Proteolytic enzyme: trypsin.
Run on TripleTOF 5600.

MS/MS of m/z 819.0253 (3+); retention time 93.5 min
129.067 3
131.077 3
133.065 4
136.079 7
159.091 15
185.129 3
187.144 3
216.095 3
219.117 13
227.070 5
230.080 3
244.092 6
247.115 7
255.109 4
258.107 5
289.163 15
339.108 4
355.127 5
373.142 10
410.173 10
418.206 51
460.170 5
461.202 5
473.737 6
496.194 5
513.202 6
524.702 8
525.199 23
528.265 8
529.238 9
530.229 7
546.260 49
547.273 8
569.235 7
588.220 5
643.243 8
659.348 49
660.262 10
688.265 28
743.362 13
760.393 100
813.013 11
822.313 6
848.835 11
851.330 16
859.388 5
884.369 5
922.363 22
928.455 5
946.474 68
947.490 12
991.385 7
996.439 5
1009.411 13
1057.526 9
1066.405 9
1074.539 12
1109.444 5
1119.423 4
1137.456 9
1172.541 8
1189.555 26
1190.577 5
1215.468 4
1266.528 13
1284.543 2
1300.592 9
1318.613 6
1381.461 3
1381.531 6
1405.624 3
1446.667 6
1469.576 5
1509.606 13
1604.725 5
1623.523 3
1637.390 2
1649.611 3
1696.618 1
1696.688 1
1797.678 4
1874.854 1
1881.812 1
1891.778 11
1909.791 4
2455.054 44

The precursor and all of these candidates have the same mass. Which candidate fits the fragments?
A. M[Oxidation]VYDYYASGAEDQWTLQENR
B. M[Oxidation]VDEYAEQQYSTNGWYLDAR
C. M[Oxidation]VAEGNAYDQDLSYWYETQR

A = M[Oxidation]VYDYYASGAEDQWTLQENR.

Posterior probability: 99%
Ion assignments: 129.07 = GA internal, 159.09 = immonium W, 219.12 = a2, 244.09 = DQ internal, 247.12 = b2, 258.11 = QE internal, 289.16 = y2, 410.17 = b3, 418.21 = y3, 461.20 = b4-CH4SO, 473.74 = y7++, 513.20 = DYYA internal, 525.20 = b4, 529.24 = y4-NH3, 546.26 = y4, 659.35 = y5, 688.27 = b5, 743.36 = y6-NH3, 760.39 = y6, 813.01 = precursor-H2O+++, 851.33 = b6, 922.36 = b7, 928.46 = y7-H2O, 946.47 = y7, 991.39 = b8-H2O, 1009.41 = b8, 1057.53 = y8-NH3, 1066.41 = b9, 1074.54 = y8, 1119.42 = b10-H2O, 1137.46 = b10, 1172.54 = y9-NH3, 1189.56 = y9, 1300.59 = y10-H2O, 1318.61 = y10, 1381.53 = b12, 1446.67 = y12, 1509.61 = b13, 1604.73 = y14, 1881.81 = a16, 1891.78 = b16-H2O, 1909.79 = b16, 2455.05 = precursor